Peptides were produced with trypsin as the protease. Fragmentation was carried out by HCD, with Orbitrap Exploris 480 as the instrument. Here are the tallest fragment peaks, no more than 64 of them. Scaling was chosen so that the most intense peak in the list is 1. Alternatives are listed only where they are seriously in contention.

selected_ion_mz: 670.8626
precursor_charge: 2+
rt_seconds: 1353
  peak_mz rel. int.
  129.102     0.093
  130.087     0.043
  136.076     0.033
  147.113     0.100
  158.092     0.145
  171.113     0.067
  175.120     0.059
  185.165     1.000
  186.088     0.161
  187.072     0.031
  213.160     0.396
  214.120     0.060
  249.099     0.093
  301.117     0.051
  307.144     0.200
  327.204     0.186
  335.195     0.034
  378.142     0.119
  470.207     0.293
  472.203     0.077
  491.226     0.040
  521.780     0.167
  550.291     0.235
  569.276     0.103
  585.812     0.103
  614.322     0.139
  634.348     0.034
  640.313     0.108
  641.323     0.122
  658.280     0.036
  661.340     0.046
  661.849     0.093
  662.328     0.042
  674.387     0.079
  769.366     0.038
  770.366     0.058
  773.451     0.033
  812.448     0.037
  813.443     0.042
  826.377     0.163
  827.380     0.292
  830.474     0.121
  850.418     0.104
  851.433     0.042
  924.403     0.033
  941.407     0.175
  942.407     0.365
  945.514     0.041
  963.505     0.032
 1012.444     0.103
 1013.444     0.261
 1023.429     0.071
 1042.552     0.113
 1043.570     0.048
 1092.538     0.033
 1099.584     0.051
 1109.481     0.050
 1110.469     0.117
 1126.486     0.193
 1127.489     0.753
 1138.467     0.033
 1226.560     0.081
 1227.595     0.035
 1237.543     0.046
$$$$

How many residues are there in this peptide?
A total of 13 residues.

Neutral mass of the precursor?
The value is 1339.711 Da, the product of (m/z − 1.00728) and 2.

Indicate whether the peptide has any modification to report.
No, none to report.

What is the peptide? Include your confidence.
#1 LGAGPDGVEEIKR (0.99)

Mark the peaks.
y_1-NH3 = 158.092, b_2 = 171.113, y_1 = 175.120, y_9^2+ = 521.780, y_10^2+ = 550.291, y_11^2+ = 585.812, y_12^2+ = 614.322, p-H2O^2+ = 661.849, y_5 = 674.387, y_6 = 773.451, y_7-NH3 = 813.443, y_7 = 830.474, y_8 = 945.514, y_9 = 1042.552, y_10 = 1099.584
Probable co-eluting peptide: LVNADGEAVYC(+57.02)K/2 at m/z 669.82, with y_1 = 147.113, b_2 = 213.160, y_2 = 307.144, b_3 = 327.204, y_3 = 470.207, y_4 = 569.276, y_5 = 640.313, b_8 = 770.366, y_7 = 826.377, y_8 = 941.407, y_9 = 1012.444, y_10 = 1126.486